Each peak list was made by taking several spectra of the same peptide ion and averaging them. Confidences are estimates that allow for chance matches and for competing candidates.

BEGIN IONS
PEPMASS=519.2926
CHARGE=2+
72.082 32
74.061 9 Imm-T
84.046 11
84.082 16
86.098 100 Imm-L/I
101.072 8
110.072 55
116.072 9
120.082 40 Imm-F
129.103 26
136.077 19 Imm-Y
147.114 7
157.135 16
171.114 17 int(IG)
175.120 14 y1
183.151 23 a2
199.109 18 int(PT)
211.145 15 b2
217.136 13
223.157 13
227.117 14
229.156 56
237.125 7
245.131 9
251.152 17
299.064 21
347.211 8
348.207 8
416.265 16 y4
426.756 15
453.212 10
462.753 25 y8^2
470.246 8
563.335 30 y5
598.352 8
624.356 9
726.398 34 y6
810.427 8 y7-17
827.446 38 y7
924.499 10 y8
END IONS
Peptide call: LPTYFAIGR [high, 99%]
Mods: none | Elemental formula: C50H76N12O12 | Bond coverage: 6 of 8 | Residues the ladder does not order: A6-G8

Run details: The analysed material came from Escherichia coli. MS2 fragmentation method: HCD.